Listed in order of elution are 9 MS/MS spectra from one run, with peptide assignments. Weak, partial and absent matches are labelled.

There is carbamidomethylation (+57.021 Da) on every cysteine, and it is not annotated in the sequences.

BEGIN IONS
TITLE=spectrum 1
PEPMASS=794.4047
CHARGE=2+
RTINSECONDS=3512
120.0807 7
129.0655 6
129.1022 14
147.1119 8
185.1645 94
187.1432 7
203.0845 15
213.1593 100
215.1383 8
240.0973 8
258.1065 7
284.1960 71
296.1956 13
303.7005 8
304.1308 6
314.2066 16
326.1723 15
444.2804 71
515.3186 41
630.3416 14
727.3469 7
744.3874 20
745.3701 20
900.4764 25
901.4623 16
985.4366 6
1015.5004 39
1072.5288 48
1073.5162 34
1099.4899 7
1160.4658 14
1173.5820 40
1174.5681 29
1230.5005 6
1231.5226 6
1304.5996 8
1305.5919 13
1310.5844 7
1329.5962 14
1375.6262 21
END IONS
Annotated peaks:
147.1119 → y1+
444.2804 → y4+
515.3186 → y5+
630.3416 → y6+
744.3874 → y7+
900.4764 → y9+
1015.5004 → y10+
1072.5288 → y11+
1173.5820 → y12+
1304.5996 → y13+
213.1593 → b2+
284.1960 → b3+
129.1022 → y1-H2O+
727.3469 → b8-H2O+
1310.5844 → b14-H2O+
185.1645 → a2+
203.0845 → internal-AM
304.1308 → internal-AMT
1305.5919 → y13+ 13C
Suggested sequence: IVAMTGDGVNDAPSLK (prob. 0.99)

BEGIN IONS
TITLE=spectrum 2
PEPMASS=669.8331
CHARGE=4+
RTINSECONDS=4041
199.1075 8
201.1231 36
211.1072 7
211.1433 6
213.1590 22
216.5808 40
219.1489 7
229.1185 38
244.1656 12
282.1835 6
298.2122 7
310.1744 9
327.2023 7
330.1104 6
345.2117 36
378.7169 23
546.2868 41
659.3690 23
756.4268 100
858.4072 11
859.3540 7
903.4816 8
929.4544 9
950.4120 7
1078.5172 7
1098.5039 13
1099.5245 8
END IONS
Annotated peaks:
345.2117 → y3+
546.2868 → y5+
659.3690 → y6+
756.4268 → y7+
378.7169 → y7++
903.4816 → y8+
229.1185 → b2+
327.2023 → y3-H2O+
211.1072 → b2-H2O+
310.1744 → b3-H2O+
201.1231 → a2+
199.1075 → internal-PT
211.1433 → internal-PI
213.1590 → internal-VI
Suggested sequence: EVVEAM[Oxidation]CENTERPVIFPISNPTK (prob. 0.90)

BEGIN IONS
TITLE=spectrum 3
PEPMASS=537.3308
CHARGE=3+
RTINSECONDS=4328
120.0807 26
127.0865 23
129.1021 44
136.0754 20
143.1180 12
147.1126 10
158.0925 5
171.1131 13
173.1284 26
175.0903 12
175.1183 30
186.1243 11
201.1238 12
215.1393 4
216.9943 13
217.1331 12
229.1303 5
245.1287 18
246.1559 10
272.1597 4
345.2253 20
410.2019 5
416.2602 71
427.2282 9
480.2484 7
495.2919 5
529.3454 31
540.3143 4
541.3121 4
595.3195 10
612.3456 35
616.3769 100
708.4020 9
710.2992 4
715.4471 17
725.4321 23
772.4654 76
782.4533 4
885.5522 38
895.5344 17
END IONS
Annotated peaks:
175.1183 → y1+
246.1559 → y2+
345.2253 → y3+
416.2602 → y4+
529.3454 → y5+
616.3769 → y6+
715.4471 → y7+
772.4654 → y8+
885.5522 → y9+
186.1243 → b2+
541.3121 → b6+
612.3456 → b7+
725.4321 → b8+
895.5344 → b10+
158.0925 → y1-NH3+
229.1303 → y2-NH3+
595.3195 → b7-NH3+
708.4020 → b8-NH3+
143.1180 → internal-LG-CO
171.1131 → internal-LG
173.1284 → internal-SI-CO
201.1238 → internal-SI
272.1597 → internal-SIA
Suggested sequence: GKLGANAILGVSIAVAR (prob. 0.98)

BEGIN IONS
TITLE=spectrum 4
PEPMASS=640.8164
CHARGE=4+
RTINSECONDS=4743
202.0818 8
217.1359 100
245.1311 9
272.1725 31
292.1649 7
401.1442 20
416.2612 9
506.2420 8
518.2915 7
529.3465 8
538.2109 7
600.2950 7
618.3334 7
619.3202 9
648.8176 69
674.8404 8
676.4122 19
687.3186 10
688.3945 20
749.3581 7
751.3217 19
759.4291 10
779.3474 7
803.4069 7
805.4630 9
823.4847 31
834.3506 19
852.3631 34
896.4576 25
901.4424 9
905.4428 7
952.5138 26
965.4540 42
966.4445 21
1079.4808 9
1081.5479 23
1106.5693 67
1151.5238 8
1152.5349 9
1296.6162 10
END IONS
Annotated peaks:
518.2915 → y5+
688.3945 → y7+
759.4291 → y8+
600.2950 → y12++
1296.6162 → y13+
648.8176 → y13++
751.3217 → b6+
852.3631 → b7+
965.4540 → b8+
1151.5238 → b9+
896.4576 → y17-H2O++
687.3186 → b6-CH4SO+
834.3506 → b7-H2O+
901.4424 → b8-CH4SO+
401.1442 → internal-PGMD
1152.5349 → b9+ 13C
Suggested sequence: RM[Oxidation]QGFDTLWLPGMDHAGIATQAK (prob. 0.90)

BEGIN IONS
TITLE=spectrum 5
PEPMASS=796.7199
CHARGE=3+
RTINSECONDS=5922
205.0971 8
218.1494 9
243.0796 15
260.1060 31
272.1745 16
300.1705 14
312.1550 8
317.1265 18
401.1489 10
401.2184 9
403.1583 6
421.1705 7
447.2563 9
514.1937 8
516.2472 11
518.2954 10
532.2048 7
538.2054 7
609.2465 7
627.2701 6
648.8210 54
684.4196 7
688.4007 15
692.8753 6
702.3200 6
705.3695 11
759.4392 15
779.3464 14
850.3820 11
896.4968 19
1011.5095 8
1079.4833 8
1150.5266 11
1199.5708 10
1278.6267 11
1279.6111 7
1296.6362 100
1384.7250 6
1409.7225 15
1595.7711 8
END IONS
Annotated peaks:
218.1494 → y2+
447.2563 → y4+
518.2954 → y5+
688.4007 → y7+
759.4392 → y8+
896.4968 → y9+
1011.5095 → y10+
1199.5708 → y12+
1296.6362 → y13+
648.8210 → y13++
1409.7225 → y14+
705.3695 → y14++
1595.7711 → y15+
260.1060 → b2+
317.1265 → b3+
1278.6267 → y13-H2O+
1279.6111 → y13-NH3+
243.0796 → b2-NH3+
205.0971 → internal-GF
272.1745 → internal-LW-CO
300.1705 → internal-LW
401.1489 → internal-PGMD
401.2184 → internal-TLW
421.1705 → internal-GFDT
516.2472 → internal-DTLW
538.2054 → internal-PGMDH
609.2465 → internal-PGMDHA
Suggested sequence: MQGFDTLWLPGMDHAGIATQAK (prob. 0.99)

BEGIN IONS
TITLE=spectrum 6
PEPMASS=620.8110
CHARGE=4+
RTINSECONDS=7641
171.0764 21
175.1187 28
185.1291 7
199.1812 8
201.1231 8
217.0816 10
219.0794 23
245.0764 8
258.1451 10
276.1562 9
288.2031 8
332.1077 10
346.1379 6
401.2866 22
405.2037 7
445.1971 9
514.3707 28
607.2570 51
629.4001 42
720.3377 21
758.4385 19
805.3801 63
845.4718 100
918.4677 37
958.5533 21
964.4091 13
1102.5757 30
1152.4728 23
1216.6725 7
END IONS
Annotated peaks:
276.1562 → y2+
405.2037 → y3+
607.2570 → y5+
720.3377 → y6+
964.4091 → y8+
1152.4728 → y10+
805.3801 → b6+
918.4677 → b7+
1102.5757 → b9+
258.1451 → y2-H2O+
185.1291 → internal-IA
201.1231 → internal-LS
217.0816 → internal-DE-CO
245.0764 → internal-DE
332.1077 → internal-SDE
Suggested sequence: YRELQDIIAILGMDELSDEEK (prob. 0.90)
Probable second peptide in the scan: DMQDTFYISEDILLR [z=3] - y1+ 175.1187, y2+ 288.2031, y3+ 401.2866, y4+ 514.3707, y5+ 629.4001, y6+ 758.4385, y7+ 845.4718, y8+ 958.5533

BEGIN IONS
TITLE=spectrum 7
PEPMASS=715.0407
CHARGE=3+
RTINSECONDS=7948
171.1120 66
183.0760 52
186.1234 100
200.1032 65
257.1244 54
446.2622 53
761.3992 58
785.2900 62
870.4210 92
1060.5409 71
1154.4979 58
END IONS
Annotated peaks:
446.2622 → y4+
1060.5409 → y9+
200.1032 → b2+
257.1244 → b3+
183.0760 → b2-NH3+
171.1120 → internal-GI
Suggested sequence: AQGIEIGDSLVEEDKLDIAK (prob. 0.60)

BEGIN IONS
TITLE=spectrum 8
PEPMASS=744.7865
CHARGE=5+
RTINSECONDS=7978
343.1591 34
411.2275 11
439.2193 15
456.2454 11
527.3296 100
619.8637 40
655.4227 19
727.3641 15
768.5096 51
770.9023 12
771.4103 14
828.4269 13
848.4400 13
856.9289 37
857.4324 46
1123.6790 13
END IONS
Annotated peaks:
527.3296 → y5+
655.4227 → y6+
768.5096 → y7+
1123.6790 → y11+
619.8637 → y12++
770.9023 → y15++
828.4269 → y16++
856.9289 → y17++
343.1591 → b3+
456.2454 → b4+
848.4400 → y17-NH3++
439.2193 → b4-NH3+
771.4103 → y15++ 13C
857.4324 → y17++ 13C
Suggested sequence: QDVILFIDEIHEIVGAGSAGDGNMDAGNILKPALAR (prob. 0.90)

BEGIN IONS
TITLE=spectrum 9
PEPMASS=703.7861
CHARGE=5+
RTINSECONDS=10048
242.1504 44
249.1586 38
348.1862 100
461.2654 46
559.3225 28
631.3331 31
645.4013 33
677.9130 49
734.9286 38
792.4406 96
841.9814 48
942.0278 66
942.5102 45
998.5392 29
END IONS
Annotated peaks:
348.1862 → y4+
461.2654 → y5+
645.4013 → y7+
677.9130 → y13++
734.9286 → y14++
792.4406 → y15++
841.9814 → y16++
942.0278 → y18++
242.1504 → b3+
559.3225 → b6+
Suggested sequence: AVAGFLLENEIAYIQEAVDNPVRPFIAILGGSK (prob. 0.90)

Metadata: The sample material stems from Streptococcus mutans serotype C. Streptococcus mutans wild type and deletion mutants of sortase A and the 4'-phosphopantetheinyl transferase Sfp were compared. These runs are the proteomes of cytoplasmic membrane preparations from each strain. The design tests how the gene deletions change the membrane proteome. Sample conditions: material: cytoplasmic membrane; medium: Terleckyj defined medium; genotype: srtA deletion. The digest was prepared with trypsin. Instrument: Q Exactive HF.